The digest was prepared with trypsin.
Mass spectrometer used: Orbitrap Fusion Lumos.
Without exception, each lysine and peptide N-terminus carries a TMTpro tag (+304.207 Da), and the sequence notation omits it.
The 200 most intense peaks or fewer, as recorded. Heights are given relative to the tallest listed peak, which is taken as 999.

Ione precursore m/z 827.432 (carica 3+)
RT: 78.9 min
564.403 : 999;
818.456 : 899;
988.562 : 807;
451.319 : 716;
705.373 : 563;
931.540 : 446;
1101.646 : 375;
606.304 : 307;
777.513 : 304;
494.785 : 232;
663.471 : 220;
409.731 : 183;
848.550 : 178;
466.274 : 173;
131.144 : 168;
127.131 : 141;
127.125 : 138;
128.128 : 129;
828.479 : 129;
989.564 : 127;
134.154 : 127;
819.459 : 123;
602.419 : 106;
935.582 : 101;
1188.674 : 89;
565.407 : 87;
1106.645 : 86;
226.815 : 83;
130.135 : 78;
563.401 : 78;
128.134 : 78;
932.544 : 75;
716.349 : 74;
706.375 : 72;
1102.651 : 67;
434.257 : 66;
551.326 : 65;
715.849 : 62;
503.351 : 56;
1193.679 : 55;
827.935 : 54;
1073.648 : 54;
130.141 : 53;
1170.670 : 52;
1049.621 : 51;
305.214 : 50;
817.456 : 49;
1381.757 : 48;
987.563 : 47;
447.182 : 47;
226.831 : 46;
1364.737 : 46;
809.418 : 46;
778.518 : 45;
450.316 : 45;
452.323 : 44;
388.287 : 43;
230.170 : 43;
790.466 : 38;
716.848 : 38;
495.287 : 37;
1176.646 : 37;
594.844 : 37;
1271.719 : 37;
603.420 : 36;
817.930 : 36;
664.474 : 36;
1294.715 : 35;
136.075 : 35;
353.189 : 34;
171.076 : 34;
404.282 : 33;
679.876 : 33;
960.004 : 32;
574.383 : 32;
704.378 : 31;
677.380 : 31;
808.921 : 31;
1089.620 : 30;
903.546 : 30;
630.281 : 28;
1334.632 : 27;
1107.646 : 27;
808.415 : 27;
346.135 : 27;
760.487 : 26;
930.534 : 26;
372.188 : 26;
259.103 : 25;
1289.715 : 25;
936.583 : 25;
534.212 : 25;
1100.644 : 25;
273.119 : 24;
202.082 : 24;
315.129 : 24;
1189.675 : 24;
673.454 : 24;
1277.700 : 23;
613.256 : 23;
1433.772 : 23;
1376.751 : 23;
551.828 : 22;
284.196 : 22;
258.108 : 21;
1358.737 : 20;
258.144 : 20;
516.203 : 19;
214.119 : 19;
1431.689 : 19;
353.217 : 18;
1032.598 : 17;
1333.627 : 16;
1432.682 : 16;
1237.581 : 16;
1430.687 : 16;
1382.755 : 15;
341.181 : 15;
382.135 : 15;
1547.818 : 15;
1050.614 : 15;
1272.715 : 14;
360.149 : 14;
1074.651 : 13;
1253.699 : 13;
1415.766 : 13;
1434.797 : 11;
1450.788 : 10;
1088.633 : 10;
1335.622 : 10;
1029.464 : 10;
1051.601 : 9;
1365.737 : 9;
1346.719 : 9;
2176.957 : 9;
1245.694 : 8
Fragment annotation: 127.125: tag reporter; 127.131: tag reporter; 128.128: tag reporter; 128.134: tag reporter; 130.135: tag reporter; 130.141: tag reporter; 131.144: tag reporter; 134.154: tag reporter; 136.075: imm. Y; 305.214: tag ion; 404.282: b1+; 503.351: b2+; 602.419: b3+; 603.420: b3+ iso1; 715.849: y12++; 716.349: y12++ iso1; 716.848: y12++ iso2; 808.415: y6+; 1032.598: b7-H2O+; 1333.627: y11+; 1358.737: b10+; 1430.687: y12+; 1431.689: y12+ iso1; 1432.682: y12+ iso2
First choice: VVVPMGYPPNNEAYIEEVR (prob. 90%)
Elemental formula: C106[13C]7H175N25[15N]2O33S; Calculated mass: 2479.2742 Da; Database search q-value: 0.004; Precursor neutral mass: 2479.274 Da
Probable second peptide in the scan: EGDVLLGISTSGNSANVIK (3+), giving 451.319: y1+; 564.403: y2+; 606.304: b3+; 663.471: y3+; 705.373: b4+; 777.513: y4+; 818.456: b5+; 848.550: y5+; 931.540: b6+; 935.582: y6+; 988.562: b7+; 1049.621: y7+; 1101.646: b8+; 1106.645: y8+; 1188.674: b9+; 1193.679: y9+; 1289.715: b10+; 1376.751: b11+; 1381.757: y11+; 1433.772: b12+; 1547.818: b13+